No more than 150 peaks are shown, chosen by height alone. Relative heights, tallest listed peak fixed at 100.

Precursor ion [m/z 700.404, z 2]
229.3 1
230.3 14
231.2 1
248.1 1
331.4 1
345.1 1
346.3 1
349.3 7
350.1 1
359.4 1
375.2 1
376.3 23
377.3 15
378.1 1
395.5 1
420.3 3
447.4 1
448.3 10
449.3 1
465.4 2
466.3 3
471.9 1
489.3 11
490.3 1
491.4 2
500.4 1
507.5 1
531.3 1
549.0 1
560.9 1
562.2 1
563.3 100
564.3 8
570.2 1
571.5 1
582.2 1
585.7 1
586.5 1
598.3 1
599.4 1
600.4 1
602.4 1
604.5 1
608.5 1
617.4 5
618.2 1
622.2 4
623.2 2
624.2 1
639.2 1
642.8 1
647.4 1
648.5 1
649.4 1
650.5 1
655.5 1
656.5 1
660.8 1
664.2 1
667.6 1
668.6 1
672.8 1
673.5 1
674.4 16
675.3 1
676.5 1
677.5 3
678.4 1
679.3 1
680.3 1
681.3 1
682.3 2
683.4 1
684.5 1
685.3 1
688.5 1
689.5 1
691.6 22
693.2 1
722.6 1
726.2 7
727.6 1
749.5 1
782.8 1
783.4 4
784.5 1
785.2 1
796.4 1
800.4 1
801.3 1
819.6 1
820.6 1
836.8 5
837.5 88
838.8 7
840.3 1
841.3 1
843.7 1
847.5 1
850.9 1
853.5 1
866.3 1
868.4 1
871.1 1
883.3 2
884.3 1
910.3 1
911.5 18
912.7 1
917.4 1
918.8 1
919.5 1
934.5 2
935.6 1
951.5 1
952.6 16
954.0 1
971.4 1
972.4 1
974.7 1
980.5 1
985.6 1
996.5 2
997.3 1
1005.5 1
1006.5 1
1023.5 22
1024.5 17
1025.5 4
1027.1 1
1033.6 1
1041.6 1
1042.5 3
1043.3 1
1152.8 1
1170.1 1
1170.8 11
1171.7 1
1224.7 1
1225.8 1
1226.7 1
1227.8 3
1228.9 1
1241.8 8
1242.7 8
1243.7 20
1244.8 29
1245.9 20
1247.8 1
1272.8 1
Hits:
1. [+229.1629]-FADYGQIK[+229.1629], probability 99%
Intensity explained: 66% | Cleavages seen: 7 of 7 | Protein match: RNA-binding protein Y14 (PAPYR_4003, A0ABQ8UN98) | Organism: Paratrimastix pyriformis | Measured neutral mass: 1398.793 Da
Peak assignments: {"349.3": "a_1", "376.3": "y_1", "377.3": "b_1", "378.1": "b_1 iso1", "420.3": "a_2", "448.3": "b_2", "449.3": "b_2 iso1", "489.3": "y_2", "490.3": "y_2 iso1", "563.3": "b_3", "564.3": "b_3 iso1", "617.4": "y_3", "618.2": "y_3 iso1", "674.4": "y_4", "675.3": "y_4 iso1", "691.6": "parent-H2O 2+", "726.2": "b_4", "783.4": "b_5", "784.5": "b_5 iso1", "837.5": "y_5", "911.5": "b_6", "912.7": "b_6 iso1", "934.5": "y_6-H2O", "935.6": "y_6-H2O iso1", "952.6": "y_6", "996.5": "a_7", "1023.5": "y_7", "1024.5": "b_7", "1025.5": "b_7 iso1"}

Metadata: Species sampled: Paratrimastix pyriformis. Sample details: material: cells; tmt channels: differential centrifugation subcellular fractions (LOPIT). Protease used: trypsin. Setup: Orbitrap Fusion, CID. Expect fragment mass errors of up to 0.5 m/z.